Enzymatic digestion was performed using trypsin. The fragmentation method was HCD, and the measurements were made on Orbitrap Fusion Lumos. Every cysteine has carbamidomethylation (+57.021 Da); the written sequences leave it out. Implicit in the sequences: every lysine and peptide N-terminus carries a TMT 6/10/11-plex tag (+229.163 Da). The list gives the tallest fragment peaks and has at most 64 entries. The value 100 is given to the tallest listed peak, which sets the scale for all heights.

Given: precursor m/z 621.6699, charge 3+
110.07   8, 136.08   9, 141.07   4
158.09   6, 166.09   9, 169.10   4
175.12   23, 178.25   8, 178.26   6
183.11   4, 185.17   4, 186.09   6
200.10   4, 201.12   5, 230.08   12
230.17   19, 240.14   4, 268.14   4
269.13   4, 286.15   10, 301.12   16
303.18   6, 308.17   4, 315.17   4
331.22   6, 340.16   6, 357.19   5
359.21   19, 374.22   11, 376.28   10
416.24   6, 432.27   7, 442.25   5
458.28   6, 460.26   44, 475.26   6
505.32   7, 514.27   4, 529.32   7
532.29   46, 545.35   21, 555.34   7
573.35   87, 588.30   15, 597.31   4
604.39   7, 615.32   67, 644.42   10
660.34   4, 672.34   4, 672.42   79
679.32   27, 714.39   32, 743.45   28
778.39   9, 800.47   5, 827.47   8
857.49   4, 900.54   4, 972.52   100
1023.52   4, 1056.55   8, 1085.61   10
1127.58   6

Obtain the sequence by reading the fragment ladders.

The neutral mass calculated from the precursor m/z 621.6699 and charge 3+ is 1861.988 Da.

y ladder, starting at 19.018 for water plus a proton, read from the C-terminus:
y1 175.12: +156.10 = R
y2 303.18: +128.06 = Q
y3 374.22: +71.04 = A
y4 475.26: +101.04 = T
y5 532.29: +57.03 = G
y6 679.32: +147.03 = M(+15.99)
y7 778.39: +99.07 = V
MH+ exceeds the last y ion by 1084.61, corresponding to an open gap

From a start of one proton (1.007), the b ions read from the N-terminal end:
b1 359.21: +358.20 = E with the terminal +229.16
b2 460.26: +101.05 = T
b3 573.35: +113.09 = L/I
b4 672.42: +99.07 = V
b5 743.45: +71.03 = A
b6 800.47: +57.02 = G
b7 857.49: +57.02 = G
b8 972.52: +115.03 = D
b9 1085.61: +113.09 = L/I

The spectrum is assigned to ETLVAGGDLVM[Oxidation]GTAQR, calculated mass 1861.977 Da. The mass differences alone cannot distinguish L from I.

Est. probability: 99%
Identified fragments: 972.52 [b8], 573.35 [b3], 672.42 [b4], 615.32 [y6-CH4SO], 532.29 [y5], 460.26 [b2], 714.39 [y7-CH4SO], 743.45 [b5], 679.32 [y6], 175.12 [y1], 545.35 [a3], 359.21 [b1], 230.17 [cleaved tag], 301.12 [int(AGGD)], 230.08 [int(GGD)], 374.22 [y3], 286.15 [y2-NH3], 1085.61 [b9], 644.42 [a4], 778.39 [y7], 827.47 [y8-CH4SO], 1056.55 [y11-CH4SO], 555.34 [b3-H2O], 432.27 [a2], 331.22 [a1], 475.26 [y4], 340.16 [y6^2+], 303.18 [y2], 158.09 [y1-NH3], 186.09 [int(AGG)], 1127.58 [y12-CH4SO], 800.47 [b6], 442.25 [b2-H2O], 357.19 [y3-NH3], 514.27 [y5-H2O], 200.10 [int(AQ)], 308.17 [y6-CH4SO^2+], 857.49 [b7]